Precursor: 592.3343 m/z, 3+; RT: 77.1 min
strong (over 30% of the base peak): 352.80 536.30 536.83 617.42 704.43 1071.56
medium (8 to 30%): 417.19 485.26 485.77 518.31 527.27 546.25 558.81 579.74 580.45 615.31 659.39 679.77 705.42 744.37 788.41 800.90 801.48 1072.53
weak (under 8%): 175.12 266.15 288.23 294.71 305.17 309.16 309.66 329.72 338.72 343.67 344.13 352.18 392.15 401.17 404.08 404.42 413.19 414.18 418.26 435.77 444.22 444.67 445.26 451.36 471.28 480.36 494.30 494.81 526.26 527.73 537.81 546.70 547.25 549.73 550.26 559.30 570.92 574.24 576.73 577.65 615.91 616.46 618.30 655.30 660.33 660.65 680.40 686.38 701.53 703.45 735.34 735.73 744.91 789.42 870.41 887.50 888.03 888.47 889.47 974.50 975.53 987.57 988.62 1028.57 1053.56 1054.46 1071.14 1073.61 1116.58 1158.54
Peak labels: 536.30 y9^2+ | 704.43 b4 | 352.80 b4^2+ | 1071.56 y9 | 617.42 b3 | 485.26 b7-H2O^2+ | 788.41 y6 | 518.31 b2 | 1072.53 y9 isotope | 546.25 y4 | 705.42 b4 isotope | 558.81 b8^2+ | 659.39 y5 | 527.27 y9-H2O^2+ | 579.74 y10^2+ | 417.19 y3 | 679.77 b10^2+ | 800.90 b12^2+ | 744.37 b11^2+ | 615.31 b9^2+ | 801.48 b5 | 789.42 y6 isotope | 618.30 b3 isotope | 494.30 b7^2+ | 887.50 y7 | 1053.56 y9-H2O | 288.23 y2 | 974.50 y8 | 1116.58 b8 | 1054.46 y9-H2O isotope | 444.22 y7^2+ | 987.57 b7 | 1158.54 y10 | 570.92 y10-H2O^2+ | 660.33 y5 isotope | 418.26 y3 isotope | 988.62 b7 isotope | 975.53 y8 isotope
Suggested sequence: [TMTpro]-VNVSPSVELEELR
Confidence: 0.99
PTMs: a TMTpro tag on the N-terminus; Chemical formula: C71[13C]7H132N18[15N]2O26; Theoretical neutral mass: 1773.9797 Da; Mass error: +0.8 ppm; Protein: AAA ATPase forming ring-shaped complexes (arc, A0A291Q4L0); Measured neutral mass: 1773.981 Da; Residues whose order the peaks leave open: V1-N2

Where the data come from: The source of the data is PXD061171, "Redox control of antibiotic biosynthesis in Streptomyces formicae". Taxonomy: Streptomyces formicae. Recorded for this sample: material: whole-cell biomass; medium: SFM agar; time: 5 days growth. Digestion of the proteins employed trypsin. Peptides were fragmented with CID and the spectra were recorded on Orbitrap Eclipse. Low-resolution MS/MS; allow 0.5 m/z on fragment masses.